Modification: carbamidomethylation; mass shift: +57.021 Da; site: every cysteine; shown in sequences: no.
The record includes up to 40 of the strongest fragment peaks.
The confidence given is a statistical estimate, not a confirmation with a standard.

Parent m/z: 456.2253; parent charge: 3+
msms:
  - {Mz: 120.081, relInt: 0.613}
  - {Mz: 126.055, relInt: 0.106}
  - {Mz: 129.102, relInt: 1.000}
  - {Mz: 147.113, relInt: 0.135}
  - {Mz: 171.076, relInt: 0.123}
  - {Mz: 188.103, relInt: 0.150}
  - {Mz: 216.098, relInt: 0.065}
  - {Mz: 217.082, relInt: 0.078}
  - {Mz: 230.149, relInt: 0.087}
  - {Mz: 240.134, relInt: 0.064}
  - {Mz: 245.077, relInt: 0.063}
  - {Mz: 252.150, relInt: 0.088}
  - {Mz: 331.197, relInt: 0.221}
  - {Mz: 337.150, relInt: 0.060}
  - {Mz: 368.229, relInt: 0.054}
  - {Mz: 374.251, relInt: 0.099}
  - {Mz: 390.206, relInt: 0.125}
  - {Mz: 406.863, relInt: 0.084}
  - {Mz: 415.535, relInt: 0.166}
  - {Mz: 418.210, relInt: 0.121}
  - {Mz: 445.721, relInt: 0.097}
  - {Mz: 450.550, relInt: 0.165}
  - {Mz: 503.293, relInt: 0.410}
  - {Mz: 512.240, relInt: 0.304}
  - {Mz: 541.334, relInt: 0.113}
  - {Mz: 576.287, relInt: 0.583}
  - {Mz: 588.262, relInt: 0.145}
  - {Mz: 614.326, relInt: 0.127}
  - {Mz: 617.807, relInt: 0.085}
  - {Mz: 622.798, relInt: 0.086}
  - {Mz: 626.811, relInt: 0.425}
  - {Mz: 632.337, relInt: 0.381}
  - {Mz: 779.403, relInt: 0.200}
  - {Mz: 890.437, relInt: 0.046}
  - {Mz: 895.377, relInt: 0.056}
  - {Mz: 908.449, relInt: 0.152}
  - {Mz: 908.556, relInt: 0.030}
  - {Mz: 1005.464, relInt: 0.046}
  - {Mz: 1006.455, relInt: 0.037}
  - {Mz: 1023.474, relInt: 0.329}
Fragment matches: y1 = 147.11, y3 = 374.25, y4 = 503.29, y4++ = 252.15, y5 = 632.34, y6 = 779.40, y6++ = 390.21, y7 = 908.45, y8 = 1023.47, y8++ = 512.24, y9++ = 576.29, y10++ = 626.81, y10+++ = 418.21, b2 = 216.10, b5 = 588.26, y1-H2O = 129.10, y5-H2O = 614.33, y7-H2O = 890.44, y7-H2O++ = 445.72, y8-H2O = 1005.46, y8-NH3 = 1006.46, y10-H2O++ = 617.81, a2 = 188.10, parent-NH3+++ = 450.55, DE-CO internal = 217.08, TK internal = 230.15, DE internal = 245.08, imm F = 120.08
Assignment: NTKDEFEERAK
Probability: 0.99
Alternatives: nothing close
Modified residues: none; Chemical formula: C57H91N17O22; Calculated monoisotopic mass: 1365.6525 Da; Cleavages seen: 9 of 10; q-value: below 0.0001; Residues the ladder does not order: R9-A10

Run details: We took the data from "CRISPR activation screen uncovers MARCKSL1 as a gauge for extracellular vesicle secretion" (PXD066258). Biological source: Homo sapiens. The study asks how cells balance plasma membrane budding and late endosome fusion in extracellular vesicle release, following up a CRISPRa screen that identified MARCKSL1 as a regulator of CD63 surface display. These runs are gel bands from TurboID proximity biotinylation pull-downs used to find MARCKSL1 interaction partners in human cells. The protein sample was treated with trypsin for digestion. Fragmentation was done with HCD.